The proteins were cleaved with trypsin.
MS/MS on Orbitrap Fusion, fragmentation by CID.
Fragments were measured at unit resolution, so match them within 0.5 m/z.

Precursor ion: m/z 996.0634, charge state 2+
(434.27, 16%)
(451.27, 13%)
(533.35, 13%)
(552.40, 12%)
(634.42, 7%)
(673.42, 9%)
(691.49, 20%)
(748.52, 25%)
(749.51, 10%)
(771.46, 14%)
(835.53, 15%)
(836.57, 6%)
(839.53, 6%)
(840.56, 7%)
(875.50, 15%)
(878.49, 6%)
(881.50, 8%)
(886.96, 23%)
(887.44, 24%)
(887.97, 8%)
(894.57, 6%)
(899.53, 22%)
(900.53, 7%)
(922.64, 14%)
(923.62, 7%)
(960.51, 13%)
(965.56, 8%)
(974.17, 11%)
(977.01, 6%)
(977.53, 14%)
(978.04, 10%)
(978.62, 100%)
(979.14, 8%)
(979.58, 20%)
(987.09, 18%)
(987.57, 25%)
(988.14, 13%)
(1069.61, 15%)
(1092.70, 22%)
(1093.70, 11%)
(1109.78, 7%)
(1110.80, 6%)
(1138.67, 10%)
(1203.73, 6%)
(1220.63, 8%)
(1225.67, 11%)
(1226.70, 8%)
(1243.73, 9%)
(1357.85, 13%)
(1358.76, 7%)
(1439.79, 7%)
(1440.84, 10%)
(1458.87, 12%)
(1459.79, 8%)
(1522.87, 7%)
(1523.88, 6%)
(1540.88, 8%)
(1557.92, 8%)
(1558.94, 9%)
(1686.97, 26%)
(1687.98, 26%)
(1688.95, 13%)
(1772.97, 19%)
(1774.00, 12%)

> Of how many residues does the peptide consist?
It contains 13 residues.

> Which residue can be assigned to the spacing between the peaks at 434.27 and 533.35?
The step is 99.08; valine (V) has residue mass 99.07 and matches it.

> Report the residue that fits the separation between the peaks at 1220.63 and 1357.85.
The difference is 137.22, which corresponds to histidine (H), residue mass 137.06.

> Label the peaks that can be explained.
  451.27 y1 +K[iTRAQ8plex]
  552.40 y2 +T
  748.52 y4 +PV
  835.53 y5 +S
  922.64 y6 +S
  1092.70 y8 +GL
  1220.63 y9 +Q
  1357.85 y10 +H
  1458.87 y11 +T
  1557.92 y12 +V
  434.27 b1 +[iTRAQ8plex]-E
  533.35 b2 +V
  771.46 b4 +TH
  899.53 b5 +Q
  1069.61 b7 +GL
  1243.73 b9 +SS
  1439.79 b11 +PV
  1203.73 y9-NH3
  1440.84 y11-H2O
  881.50 b5-H2O
  1138.67 b8-H2O
  1225.67 b9-H2O
  1522.87 b12-H2O
  987.09 parent-H2O(2+)
  749.51 y4 13C
  836.57 y5 13C
  900.53 b5 13C
  923.62 y6 13C
  1093.70 y8 13C
  1358.76 y10 13C
  1459.79 y11 13C
  1558.94 y12 13C

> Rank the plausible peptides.
1. [iTRAQ8plex]-EVTHQGLSSPVTK[iTRAQ8plex]	99%

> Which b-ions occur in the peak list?
b1, b2, b4, b5, b7, b9 and b11.

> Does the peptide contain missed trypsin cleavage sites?
No missed sites.

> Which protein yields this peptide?
Anti-lox-1 15C4 light chain (A0A097PUG4), residues 219 to 231; the same sequence is also encoded elsewhere (other genes: 1).